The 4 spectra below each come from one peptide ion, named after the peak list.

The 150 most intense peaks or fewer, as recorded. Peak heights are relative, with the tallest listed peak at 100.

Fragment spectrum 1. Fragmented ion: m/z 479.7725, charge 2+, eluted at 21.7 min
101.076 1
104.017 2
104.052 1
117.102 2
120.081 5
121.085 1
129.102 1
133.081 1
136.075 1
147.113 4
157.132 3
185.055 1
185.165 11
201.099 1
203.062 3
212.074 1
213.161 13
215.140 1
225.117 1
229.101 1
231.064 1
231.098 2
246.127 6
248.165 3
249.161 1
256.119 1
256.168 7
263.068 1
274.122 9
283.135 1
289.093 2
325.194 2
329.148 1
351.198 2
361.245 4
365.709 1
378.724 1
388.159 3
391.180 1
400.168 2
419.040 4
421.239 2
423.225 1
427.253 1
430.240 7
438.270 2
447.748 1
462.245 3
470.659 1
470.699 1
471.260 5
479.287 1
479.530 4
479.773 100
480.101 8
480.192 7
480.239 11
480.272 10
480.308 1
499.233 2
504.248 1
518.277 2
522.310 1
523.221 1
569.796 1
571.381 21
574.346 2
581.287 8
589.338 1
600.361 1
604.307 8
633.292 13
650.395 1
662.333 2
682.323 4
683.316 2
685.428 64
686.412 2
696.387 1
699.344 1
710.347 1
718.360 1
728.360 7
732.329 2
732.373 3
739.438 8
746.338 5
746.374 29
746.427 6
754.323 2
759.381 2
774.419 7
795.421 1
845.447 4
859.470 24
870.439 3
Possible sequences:
  VC[+71.0371]NPIITK, 0.90
Protein match: Heat shock cognate 71 kDa protein (HSPA8, P11142)
Peak identities: 479.773: precursor^2+ | 685.428: y6 | 859.470: y7 | 571.381: y5 | 274.122: b2 | 430.240: y7^2+ | 246.127: a2 | 471.260: precursor-17^2+ | 361.245: y3 | 147.113: y1 | 421.239: y7-18^2+ | 438.270: int(NPII) | 499.233: int(C[+71.0371]NPI) | 215.140: int(IT) | 129.102: y1-18

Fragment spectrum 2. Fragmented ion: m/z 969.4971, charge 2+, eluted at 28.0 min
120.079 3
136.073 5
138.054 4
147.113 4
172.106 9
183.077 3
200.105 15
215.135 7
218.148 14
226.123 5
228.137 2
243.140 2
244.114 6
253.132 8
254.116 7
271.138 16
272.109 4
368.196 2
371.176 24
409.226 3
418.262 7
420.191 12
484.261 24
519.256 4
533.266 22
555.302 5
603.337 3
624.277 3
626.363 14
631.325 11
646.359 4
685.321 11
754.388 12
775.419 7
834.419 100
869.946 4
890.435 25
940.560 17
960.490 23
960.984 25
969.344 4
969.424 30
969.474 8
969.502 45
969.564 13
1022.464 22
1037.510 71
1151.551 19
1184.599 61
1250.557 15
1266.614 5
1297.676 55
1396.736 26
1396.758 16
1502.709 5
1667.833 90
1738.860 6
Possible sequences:
  QAAPC[+71.0371]VLFFDELDSIAK, 0.90
Protein match: Transitional endoplasmic reticulum ATPase (VCP, P55072)
Peak identities: 834.419: y14^2+ | 1667.833: y14 | 1037.510: y9 | 1184.599: y10 | 1297.676: y11 | 1396.736: y12 | 890.435: y8 | 960.984: precursor-18^2+ M+1 | 484.261: int(PC[+71.0371]VL) | 371.176: int(PC[+71.0371]V) | 960.490: precursor-18^2+ | 271.138: b3 | 200.105: b2 | 218.148: y2 | 754.388: b7 | 631.325: int(PC[+71.0371]VLF) | 172.106: a2 | 253.132: b3-18 | 418.262: y4 | 775.419: y7 | 254.116: b3-17 | 1738.860: y15 | 1502.709: b13-18 | 519.256: y9^2+ | 147.113: y1 | 869.946: y15^2+ | 624.277: b6-17 | 183.077: b2-17 | 120.079: F immonium | 368.196: b4 | 243.140: a3

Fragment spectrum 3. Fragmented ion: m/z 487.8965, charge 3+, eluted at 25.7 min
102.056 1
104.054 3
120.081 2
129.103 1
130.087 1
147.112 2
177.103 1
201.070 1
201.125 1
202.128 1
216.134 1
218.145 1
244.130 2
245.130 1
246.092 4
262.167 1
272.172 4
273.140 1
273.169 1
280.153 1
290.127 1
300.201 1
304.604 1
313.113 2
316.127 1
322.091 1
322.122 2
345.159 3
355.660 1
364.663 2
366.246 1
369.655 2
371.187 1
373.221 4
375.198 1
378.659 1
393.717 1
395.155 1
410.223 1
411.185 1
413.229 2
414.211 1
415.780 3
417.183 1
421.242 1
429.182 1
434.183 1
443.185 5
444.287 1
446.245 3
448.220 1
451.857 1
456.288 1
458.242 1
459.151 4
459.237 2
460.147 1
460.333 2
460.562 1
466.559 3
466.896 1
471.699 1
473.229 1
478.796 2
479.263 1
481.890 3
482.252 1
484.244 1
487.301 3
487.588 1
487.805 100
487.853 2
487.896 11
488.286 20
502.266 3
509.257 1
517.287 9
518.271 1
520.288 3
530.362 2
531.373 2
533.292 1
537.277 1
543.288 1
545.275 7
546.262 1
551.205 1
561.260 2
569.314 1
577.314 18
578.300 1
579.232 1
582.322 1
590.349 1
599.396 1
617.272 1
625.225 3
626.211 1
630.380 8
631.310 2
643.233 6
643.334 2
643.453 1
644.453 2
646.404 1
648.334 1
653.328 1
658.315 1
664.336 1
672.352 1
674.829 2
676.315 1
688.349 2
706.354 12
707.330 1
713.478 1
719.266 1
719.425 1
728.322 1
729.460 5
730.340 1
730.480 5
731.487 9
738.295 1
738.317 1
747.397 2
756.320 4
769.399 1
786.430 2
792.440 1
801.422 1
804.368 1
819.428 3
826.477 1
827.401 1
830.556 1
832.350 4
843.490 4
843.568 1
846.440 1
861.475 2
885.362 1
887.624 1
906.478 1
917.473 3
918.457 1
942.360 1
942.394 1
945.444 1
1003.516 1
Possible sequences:
  M[+15.9949]C[+71.0371]HPSIEGFTPR, 0.90
Protein match: Carbamoyl-phosphate synthase [ammonia], mitochondrial (CPS1, P31327)
Peak identities: 577.314: y5 | 706.354: y6 | 487.896: precursor^3+ | 643.233: b5 | 443.185: b7^2+ | 756.320: b6 | 459.151: b3 | 272.172: y2 | 373.221: y3 | 466.559: precursor-64^3+ | 520.288: y4 | 104.054: M immonium | 502.266: y9^2+ | 819.428: y7 | 481.890: precursor-18^3+ | 625.225: b5-18 | 120.081: F immonium | 369.655: b6-18^2+ | 688.349: y6-18 | 631.310: int(PSIEGF) | 313.113: b5-18^2+ | 322.122: b5^2+ | 280.153: y5-18^2+ | 471.699: b8^2+ | 906.478: y8 | 942.394: b8 | 885.362: b7 | 1003.516: y9 | 801.422: y7-18 | 322.091: b2 | 738.317: b6-18 | 410.223: y7^2+ | 378.659: b6^2+ | 466.896: precursor-64^3+ M+1 | 102.056: E immonium | 728.322: a6 | 484.244: int(PSIEG) | 434.183: b7-18^2+

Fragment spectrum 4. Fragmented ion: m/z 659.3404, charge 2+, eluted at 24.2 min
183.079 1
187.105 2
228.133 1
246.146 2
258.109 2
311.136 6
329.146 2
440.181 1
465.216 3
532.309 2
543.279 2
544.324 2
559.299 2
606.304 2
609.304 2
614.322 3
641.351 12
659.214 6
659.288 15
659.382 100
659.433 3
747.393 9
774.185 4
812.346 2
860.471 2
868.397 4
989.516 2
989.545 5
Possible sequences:
  EAQELSQNSAIK, 0.90
Modified residues: none
Formula: C54H92N16O22
Backbone bonds with an ion: 5 of 11
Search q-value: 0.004
Protein match: Nucleolar RNA helicase 2 (DDX21, Q9NR30)
Peak identities: 747.393: y7 | 311.136: b3-18 | 532.309: y5 | 559.299: y10^2+ | 989.516: y9 | 860.471: y8 | 329.146: b3 | 183.079: b2-18 | 440.181: b4-18

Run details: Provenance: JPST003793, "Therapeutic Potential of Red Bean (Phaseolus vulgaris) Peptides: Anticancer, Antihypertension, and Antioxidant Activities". Sample: Homo sapiens. The peptides result from digestion with trypsin.